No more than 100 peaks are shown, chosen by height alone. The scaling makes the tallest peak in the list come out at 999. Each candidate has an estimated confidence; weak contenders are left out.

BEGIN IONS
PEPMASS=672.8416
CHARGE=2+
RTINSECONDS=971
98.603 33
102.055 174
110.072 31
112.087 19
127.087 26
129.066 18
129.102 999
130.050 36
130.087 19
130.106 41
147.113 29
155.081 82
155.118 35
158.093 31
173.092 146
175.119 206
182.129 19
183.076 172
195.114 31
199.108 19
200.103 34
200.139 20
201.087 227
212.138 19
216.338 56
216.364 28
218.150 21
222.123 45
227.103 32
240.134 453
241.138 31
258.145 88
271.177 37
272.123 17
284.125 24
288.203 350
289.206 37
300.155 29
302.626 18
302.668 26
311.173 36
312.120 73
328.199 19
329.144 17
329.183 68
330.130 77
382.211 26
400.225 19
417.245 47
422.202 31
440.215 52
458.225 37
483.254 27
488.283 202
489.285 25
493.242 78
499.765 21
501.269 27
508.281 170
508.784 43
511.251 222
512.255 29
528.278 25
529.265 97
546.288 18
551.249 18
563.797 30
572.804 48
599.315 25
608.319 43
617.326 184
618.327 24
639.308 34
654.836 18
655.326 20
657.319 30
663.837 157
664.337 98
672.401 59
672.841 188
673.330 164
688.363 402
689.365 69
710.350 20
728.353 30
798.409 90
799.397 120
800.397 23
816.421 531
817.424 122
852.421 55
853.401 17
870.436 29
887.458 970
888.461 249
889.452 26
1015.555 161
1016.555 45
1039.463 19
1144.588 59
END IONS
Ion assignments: [(175.119, "y1"), (288.203, "y2"), (417.245, "y3"), (488.283, "y4"), (617.326, "y5"), (688.363, "y6"), (816.421, "y7"), (887.458, "y8"), (1015.555, "y9"), (508.281, "y9^2+"), (1144.588, "y10"), (572.804, "y10^2+"), (608.319, "y11^2+"), (201.087, "b2"), (330.130, "b3"), (458.225, "b4"), (529.265, "b5"), (657.319, "b6"), (728.353, "b7"), (158.093, "y1-NH3"), (271.177, "y2-NH3"), (599.315, "y5-H2O"), (798.409, "y7-H2O"), (799.397, "y7-NH3"), (870.436, "y8-NH3"), (499.765, "y9-NH3^2+"), (563.797, "y10-H2O^2+"), (183.076, "b2-H2O"), (312.120, "b3-H2O"), (440.215, "b4-H2O"), (511.251, "b5-H2O"), (639.308, "b6-H2O"), (710.350, "b7-H2O"), (1039.463, "b10-H2O"), (102.055, "a1"), (173.092, "a2"), (501.269, "a5"), (663.837, "parent-H2O^2+"), (672.841, "parent^2+"), (200.103, "int(AQ)"), (200.139, "int(KA)"), (240.134, "int(EK-H2O)"), (258.145, "int(EK)"), (272.123, "int(AEA)"), (311.173, "int(AEK-H2O)"), (328.199, "int(KAQ)"), (329.144, "int(QAE)"), (329.183, "int(AEK)"), (112.087, "immonium R-NH3"), (241.138, "int(EK-H2O) iso1"), (289.206, "y2 iso1"), (489.285, "y4 iso1"), (508.784, "y9^2+ iso1"), (512.255, "b5-H2O iso1"), (618.327, "y5 iso1"), (664.337, "parent-H2O^2+ iso1"), (689.365, "y6 iso1"), (800.397, "y7-NH3 iso1"), (817.424, "y7 iso1"), (888.461, "y8 iso1"), (1016.555, "y9 iso1")]
Hits:
* EAEKAQAEAELR | firm
Mass error: +0.4 ppm
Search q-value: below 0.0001
Residues whose order the peaks leave open: none

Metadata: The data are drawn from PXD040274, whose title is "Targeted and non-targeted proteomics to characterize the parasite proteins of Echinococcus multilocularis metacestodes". The sample was taken from Echinococcus multilocularis. Conditions of this sample: material: metacestode vesicle tissue; method: nanoLC C18, Q Exactive, data-dependent label-free. The proteins had been digested by trypsin. Fragmentation type: HCD.